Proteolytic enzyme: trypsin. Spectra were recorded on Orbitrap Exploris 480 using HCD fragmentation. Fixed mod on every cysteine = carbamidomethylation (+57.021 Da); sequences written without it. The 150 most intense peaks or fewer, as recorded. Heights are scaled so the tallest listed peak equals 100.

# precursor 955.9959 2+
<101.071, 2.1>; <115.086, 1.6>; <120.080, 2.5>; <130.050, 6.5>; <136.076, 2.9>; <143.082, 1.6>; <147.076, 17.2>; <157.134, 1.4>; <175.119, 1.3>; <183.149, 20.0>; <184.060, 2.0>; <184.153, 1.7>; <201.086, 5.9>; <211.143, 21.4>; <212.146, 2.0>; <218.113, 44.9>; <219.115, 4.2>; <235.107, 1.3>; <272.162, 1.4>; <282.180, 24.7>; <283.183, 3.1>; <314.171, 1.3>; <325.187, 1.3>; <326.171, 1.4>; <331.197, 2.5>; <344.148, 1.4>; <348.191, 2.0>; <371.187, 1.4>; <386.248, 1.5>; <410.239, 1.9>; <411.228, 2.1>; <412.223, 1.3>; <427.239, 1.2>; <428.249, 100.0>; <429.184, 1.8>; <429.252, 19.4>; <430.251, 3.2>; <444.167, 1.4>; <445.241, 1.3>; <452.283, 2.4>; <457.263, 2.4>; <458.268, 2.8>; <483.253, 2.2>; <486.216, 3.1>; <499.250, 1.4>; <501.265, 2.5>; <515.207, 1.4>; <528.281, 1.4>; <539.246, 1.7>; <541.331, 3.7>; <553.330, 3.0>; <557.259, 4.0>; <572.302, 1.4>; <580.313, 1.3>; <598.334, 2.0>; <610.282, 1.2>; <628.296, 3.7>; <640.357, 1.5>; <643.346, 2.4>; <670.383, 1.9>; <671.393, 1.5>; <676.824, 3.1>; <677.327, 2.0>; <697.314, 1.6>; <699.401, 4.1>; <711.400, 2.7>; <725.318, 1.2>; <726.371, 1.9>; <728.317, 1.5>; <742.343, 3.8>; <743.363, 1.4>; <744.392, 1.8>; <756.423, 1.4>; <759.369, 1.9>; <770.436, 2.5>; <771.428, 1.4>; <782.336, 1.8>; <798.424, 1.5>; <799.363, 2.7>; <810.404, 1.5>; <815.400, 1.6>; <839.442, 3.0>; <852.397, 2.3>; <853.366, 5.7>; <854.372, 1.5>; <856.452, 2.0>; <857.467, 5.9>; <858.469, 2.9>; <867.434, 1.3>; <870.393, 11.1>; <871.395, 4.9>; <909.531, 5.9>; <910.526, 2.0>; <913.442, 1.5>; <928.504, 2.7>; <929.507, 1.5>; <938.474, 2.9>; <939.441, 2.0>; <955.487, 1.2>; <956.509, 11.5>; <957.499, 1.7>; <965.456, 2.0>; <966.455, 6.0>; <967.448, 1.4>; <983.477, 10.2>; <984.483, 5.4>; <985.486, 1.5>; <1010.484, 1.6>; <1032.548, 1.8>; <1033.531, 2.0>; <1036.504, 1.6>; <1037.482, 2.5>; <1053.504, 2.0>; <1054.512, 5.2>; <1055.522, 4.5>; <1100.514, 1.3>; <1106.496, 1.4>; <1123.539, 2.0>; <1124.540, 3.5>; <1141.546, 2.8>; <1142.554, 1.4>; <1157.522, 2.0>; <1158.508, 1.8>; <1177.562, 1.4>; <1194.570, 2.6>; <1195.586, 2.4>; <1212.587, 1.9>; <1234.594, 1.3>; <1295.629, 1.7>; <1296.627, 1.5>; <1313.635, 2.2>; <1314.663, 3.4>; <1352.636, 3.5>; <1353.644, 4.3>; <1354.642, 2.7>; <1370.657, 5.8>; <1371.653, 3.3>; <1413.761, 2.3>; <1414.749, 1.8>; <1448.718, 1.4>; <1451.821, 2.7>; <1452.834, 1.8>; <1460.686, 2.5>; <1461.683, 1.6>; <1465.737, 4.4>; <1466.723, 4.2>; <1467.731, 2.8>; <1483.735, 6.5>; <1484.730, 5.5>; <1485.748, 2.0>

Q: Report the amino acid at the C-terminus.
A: Residue: glutamine (Q).

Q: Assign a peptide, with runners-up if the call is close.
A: AALDDAANQIASATGLPIAQ
Match confidence: confident

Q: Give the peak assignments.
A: 101.071 Imm-Q, 115.086 a_2, 130.050 y_1-NH3, 143.082 b_2, 147.076 y_1, 183.149 int. LP-CO, 184.153 int. LP-CO isotope, 201.086 y_2-NH3, 211.143 int. LP, 212.146 int. LP isotope, 218.113 y_2, 219.115 y_2 isotope, 272.162 int. IAS, 282.180 int. PIA, 283.183 int. PIA isotope, 314.171 y_3-NH3, 331.197 y_3, 371.187 b_4, 410.239 y_4-H2O, 411.228 y_4-NH3, 428.249 y_4, 429.252 y_4 isotope, 486.216 b_5, 539.246 b_6-H2O, 541.331 y_5, 557.259 b_6, 610.282 b_7-H2O, 628.296 b_7, 699.401 y_7, 725.318 b_8-NH3, 742.343 b_8, 770.436 y_8, 852.397 b_9-H2O, 853.366 b_9-NH3, 854.372 b_9-NH3 isotope, 857.467 y_9, 858.469 y_9 isotope, 870.393 b_9, 871.395 b_9 isotope, 928.504 y_10, 929.507 y_10 isotope, 955.487 a_10, 965.456 b_10-H2O, 966.455 b_10-NH3, 983.477 b_10, 984.483 b_10 isotope, 985.486 b_10 2nd isotope, 1036.504 b_11-H2O, 1037.482 b_11-NH3, 1054.512 b_11, 1055.522 b_11 isotope, 1123.539 b_12-H2O, 1124.540 b_12-NH3, 1141.546 b_12, 1142.554 b_12 isotope, 1194.570 b_13-H2O, 1212.587 b_13, 1295.629 b_14-H2O, 1296.627 b_14-H2O isotope, 1313.635 b_14, 1352.636 b_15-H2O, 1353.644 b_15-NH3, 1354.642 b_15-NH3 isotope, 1370.657 b_15, 1371.653 b_15 isotope, 1465.737 b_16-H2O, 1483.735 b_16, 1484.730 b_16 isotope